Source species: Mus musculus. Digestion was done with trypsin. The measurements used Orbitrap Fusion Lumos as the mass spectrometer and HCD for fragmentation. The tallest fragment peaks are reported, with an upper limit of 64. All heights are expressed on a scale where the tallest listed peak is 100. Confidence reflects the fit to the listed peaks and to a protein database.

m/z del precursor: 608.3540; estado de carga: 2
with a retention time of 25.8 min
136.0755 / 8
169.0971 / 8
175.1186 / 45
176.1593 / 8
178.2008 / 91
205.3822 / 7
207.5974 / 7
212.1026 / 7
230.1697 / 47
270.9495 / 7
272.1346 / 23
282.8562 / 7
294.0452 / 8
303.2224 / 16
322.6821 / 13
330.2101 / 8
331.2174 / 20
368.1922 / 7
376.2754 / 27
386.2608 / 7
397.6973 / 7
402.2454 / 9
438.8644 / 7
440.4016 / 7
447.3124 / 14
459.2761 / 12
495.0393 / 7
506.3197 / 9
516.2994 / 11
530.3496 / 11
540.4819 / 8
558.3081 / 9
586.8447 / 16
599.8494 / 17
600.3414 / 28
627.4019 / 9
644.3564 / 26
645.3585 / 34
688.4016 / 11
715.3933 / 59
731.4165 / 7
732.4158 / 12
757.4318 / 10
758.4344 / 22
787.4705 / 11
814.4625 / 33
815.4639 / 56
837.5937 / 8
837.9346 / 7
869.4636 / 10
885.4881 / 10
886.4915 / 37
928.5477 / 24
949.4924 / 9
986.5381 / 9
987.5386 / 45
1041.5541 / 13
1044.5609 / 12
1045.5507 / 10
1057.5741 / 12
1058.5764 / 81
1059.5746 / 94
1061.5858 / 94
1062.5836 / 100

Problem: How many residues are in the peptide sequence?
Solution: Number of residues: 9.

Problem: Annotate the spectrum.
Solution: 175.1186 [y(1)], 402.2454 [y(3)], 757.4318 [y(7)], 885.4881 [y(8)], 331.2174 [b(1)], 459.2761 [b(2)], 516.2994 [b(3)], 644.3564 [b(4)], 715.3933 [b(5)], 814.4625 [b(6)], 272.1346 [y(2)-NH3], 303.2224 [a(1)], 230.1697 [intact tag]

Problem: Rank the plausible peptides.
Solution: (+229.16)-TQGQAVLNR
Est. probability: 99%